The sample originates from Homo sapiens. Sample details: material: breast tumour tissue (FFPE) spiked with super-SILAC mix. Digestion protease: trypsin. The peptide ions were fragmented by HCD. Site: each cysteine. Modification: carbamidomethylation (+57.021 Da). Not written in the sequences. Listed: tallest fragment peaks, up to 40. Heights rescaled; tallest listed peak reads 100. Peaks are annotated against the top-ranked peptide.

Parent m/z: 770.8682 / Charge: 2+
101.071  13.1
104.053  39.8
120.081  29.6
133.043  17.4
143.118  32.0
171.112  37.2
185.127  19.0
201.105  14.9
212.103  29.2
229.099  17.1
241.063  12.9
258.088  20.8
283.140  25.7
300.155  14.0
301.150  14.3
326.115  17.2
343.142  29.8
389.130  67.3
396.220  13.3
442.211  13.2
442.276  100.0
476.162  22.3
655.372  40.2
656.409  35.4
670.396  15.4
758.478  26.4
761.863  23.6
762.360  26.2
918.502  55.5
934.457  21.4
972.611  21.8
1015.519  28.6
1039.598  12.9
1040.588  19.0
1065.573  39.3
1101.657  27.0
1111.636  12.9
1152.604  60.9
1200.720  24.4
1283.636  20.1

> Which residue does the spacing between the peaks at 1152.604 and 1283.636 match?
Subtraction gives 131.032, which matches the residue mass of methionine (M) (131.040).

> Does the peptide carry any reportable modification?
Nope.

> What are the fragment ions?
442.276 y4, 656.409 y6, 918.502 y8, 1065.573 y9, 1152.604 y10, 1283.636 y11, 258.088 b2, 389.130 b3, 476.162 b4, 133.043 a1, 761.863 p-H2O++, 762.360 p-NH3++, 143.118 int IG-CO, 171.112 int IG, 201.105 int PM-CO, 229.099 int PM, 104.053 imm. M, 120.081 imm. F

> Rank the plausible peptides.
- CPMSFFDTIPIGR 0.99

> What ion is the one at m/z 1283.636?
m/z 1283.636 is due to y11, that is, the last 11 residues (MSFFDTIPIGR), charge 1+.

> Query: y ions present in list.
y4, y6, y8, y9, y10 and y11.

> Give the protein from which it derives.
ATP-binding cassette sub-family C member 11 (ABCC11, Q96J66), residues 906 to 918.